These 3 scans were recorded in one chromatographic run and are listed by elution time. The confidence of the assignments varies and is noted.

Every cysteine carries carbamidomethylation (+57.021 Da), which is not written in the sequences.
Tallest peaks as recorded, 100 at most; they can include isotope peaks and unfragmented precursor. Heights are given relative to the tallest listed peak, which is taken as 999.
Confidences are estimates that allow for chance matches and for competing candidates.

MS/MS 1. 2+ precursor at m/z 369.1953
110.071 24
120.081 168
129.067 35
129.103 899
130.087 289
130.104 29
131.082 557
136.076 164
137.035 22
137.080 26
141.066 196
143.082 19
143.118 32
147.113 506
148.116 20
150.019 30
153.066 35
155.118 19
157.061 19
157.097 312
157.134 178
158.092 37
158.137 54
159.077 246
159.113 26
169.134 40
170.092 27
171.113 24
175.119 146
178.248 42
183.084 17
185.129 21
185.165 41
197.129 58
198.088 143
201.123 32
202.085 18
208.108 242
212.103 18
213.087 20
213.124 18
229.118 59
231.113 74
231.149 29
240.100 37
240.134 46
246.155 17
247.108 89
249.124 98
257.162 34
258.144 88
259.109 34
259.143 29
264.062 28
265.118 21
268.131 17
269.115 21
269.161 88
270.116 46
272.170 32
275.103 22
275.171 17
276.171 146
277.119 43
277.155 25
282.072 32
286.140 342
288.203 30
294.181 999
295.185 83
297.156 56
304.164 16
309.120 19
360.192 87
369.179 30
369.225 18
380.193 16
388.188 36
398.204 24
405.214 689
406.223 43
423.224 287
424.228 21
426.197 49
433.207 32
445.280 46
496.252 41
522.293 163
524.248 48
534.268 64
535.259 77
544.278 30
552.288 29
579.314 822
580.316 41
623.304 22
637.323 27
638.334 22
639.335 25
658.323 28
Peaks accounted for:
147.113 → y1 +K
294.181 → y2 +F
423.224 → y3 +E
522.293 → y4 +V
579.314 → y5 +G
159.077 → b2 +GT
129.103 → y1-H2O
130.087 → y1-NH3
276.171 → y2-H2O
277.155 → y2-NH3
405.214 → y3-H2O
141.066 → b2-H2O
198.088 → b3-H2O
297.156 → b4-H2O
426.197 → b5-H2O
131.082 → a2
360.192 → parent-H2O++
157.097 → int. GV
201.123 → int. VE-CO
229.118 → int. VE
240.134 → int. TGV-H2O
249.124 → int. EF-CO
258.144 → int. TGV
259.109 → int. EF-H2O
268.131 → int. GVE-H2O
277.119 → int. EF
286.140 → int. GVE
433.207 → int. GVEF
120.081 → imm F
130.104 → y1-H2O M+1
148.116 → y1 M+1
295.185 → y2 M+1
424.228 → y3 M+1
580.316 → y5 M+1
Putative IDs: {"GTGVEFK": "98%"}
Share of listed intensity explained: 73%
Bond coverage: 5 of 6
Measured neutral mass: 736.376 Da

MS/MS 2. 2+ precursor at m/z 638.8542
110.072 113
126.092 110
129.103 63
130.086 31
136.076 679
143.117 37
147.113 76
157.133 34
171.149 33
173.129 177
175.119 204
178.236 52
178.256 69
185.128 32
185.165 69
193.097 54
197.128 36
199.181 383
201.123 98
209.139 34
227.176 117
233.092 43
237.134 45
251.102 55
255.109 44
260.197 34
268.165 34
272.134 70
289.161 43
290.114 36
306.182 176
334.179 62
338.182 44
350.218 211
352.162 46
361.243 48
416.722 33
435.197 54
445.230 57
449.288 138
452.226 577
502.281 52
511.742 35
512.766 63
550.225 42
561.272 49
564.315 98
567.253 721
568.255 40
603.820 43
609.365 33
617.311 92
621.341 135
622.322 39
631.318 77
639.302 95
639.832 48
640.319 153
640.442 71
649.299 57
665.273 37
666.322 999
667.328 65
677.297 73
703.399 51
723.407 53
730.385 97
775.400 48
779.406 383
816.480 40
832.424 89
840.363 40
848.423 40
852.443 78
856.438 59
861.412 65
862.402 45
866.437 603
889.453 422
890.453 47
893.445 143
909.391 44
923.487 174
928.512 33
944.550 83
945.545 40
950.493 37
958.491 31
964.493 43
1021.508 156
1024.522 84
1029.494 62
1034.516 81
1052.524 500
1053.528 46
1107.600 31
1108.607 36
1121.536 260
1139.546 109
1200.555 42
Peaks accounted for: -
Putative IDs: unidentified
Measured neutral mass: 1275.694 Da
A peptide near this m/z would explain some peaks: LIEAENTFTIK [z=2] - y1 147.113, b2 227.176, y2 260.197, y3 361.243, y5 609.365, y6 723.407, y7 852.443, y8 923.487, y9 1052.524

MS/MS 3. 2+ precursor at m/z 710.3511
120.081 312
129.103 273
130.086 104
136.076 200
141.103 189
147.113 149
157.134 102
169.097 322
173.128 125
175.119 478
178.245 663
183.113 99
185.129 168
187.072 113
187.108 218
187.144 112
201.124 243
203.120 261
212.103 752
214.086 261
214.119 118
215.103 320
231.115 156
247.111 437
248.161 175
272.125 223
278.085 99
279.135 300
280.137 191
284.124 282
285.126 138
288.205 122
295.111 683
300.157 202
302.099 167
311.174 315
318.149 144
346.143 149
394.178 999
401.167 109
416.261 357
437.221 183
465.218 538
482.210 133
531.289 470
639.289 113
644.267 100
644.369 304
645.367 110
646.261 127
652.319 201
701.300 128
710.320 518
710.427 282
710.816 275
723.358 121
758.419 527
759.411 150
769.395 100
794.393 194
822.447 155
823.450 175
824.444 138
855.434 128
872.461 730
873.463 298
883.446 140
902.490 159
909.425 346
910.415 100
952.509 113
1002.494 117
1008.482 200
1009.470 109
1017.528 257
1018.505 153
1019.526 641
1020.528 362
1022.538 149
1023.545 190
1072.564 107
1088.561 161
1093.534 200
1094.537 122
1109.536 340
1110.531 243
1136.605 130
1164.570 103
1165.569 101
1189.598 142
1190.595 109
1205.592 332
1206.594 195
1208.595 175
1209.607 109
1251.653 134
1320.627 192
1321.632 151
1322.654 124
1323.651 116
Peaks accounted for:
175.119 → y1 +R
288.205 → y2 +I
416.261 → y3 +Q
531.289 → y4 +D
644.369 → y5 +L
758.419 → y6 +N
872.461 → y7 +N
1019.526 → y8 +F
1205.592 → y10 +GE
214.119 → b2 +VN
855.434 → y7-NH3
1002.494 → y8-NH3
644.267 → b6-NH3
120.081 → imm F
645.367 → y5 M+1
873.463 → y7 M+1
1020.528 → y8 M+1
1206.594 → y10 M+1
Putative IDs: {"VNGEFNNLDQIR picked at isotope +1": "90%"}
Share of listed intensity explained: 24%
Bond coverage: 9 of 11
Measured neutral mass: 1418.688 Da (M+1 peak)

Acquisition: The sample derives from Moorella thermoacetica ATCC 39073. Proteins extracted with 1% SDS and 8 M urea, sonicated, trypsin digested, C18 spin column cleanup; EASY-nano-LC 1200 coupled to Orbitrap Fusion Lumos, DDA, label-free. Recorded for this sample: strain: ATCC 39073. Proteins were digested with trypsin. The mass spectrometer used was Orbitrap Fusion Lumos, with HCD as the fragmentation method.